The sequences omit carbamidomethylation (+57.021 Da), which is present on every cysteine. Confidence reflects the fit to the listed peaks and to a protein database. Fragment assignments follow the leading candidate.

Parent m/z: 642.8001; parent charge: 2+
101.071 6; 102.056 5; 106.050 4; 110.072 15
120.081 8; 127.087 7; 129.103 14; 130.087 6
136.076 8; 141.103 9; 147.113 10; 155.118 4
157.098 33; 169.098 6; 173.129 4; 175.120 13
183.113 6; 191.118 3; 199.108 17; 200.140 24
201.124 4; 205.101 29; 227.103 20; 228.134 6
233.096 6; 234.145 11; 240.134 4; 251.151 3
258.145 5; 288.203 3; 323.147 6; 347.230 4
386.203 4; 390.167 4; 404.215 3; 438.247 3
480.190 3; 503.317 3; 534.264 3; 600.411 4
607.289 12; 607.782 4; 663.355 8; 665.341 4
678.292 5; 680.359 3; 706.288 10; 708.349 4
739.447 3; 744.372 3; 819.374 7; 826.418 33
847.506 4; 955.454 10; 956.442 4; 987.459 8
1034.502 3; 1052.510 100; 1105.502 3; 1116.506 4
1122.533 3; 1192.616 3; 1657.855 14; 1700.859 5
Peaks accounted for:
- 147.113: y1 +K
- 234.145: y2 +S
- 347.230: y3 +I
- 503.317: y5 +GV
- 663.355: y6 +C
- 826.418: y7 +Y
- 955.454: y8 +E
- 1052.510: y9 +P
- 233.096: b2 +TM
- 129.103: y1-H2O
- 130.087: y1-NH3
- 1034.502: y9-H2O
- 205.101: a2
- 390.167: int. PEY
- 480.190: int. YCGV
- 706.288: int. PEYCGV
- 102.056: imm(E)
- 136.076: imm(Y)
Match: TMPEYCGVISK
Confidence in the match: confident
Also possible: none in contention
Calculated monoisotopic mass: 1283.5890 Da; Error: -2.6 ppm; Bond coverage: 8 of 10; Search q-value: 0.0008; Organism: Enterobacter cloacae

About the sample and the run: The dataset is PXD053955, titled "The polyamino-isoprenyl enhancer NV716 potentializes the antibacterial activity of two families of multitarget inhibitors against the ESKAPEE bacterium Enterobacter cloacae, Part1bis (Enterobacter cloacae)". Sample species: Enterobacter cloacae. Experimental condition: strain: ATCC 23355; material: cell lysate; extract: streptavidin enrichment of click-labelled proteins. Peptides were produced with trypsin as the protease. The instrument was Q Exactive Plus. Note that fragments of known charge are reported as if singly charged.